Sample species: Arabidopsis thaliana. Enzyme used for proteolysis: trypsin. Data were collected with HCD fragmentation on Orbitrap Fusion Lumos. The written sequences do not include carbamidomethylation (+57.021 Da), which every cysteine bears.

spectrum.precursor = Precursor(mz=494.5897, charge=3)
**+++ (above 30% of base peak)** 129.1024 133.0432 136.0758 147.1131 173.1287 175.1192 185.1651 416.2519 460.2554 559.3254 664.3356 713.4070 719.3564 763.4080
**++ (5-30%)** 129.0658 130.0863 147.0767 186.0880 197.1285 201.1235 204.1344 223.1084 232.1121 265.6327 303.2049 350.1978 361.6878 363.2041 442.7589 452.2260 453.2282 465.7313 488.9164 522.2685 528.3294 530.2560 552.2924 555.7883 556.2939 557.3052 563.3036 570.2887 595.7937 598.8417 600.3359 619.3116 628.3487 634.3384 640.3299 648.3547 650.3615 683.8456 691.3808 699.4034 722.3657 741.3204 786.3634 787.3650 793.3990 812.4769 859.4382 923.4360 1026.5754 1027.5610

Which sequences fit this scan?
KYAPVCVTM(+15.99)PTAK
Estimated probability: 99%
Close rivals: none in contention

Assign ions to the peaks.
y1+	147.1131
y4+	416.2519
y6+	664.3356
y7+	763.4080
y8+	923.4360
b3+	363.2041
b4+	460.2554
b5+	559.3254
b6+	719.3564
y1-H2O+	129.1024
y1-NH3+	130.0863
y2-NH3+	201.1235
y6-CH4SO+	600.3359
y7-CH4SO+	699.4034
y8-CH4SO+	859.4382
p-NH3+++	488.9164
Imm-C(cam)	133.0432
Imm-Y	136.0758

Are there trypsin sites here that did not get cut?
Missed after K1; count 1.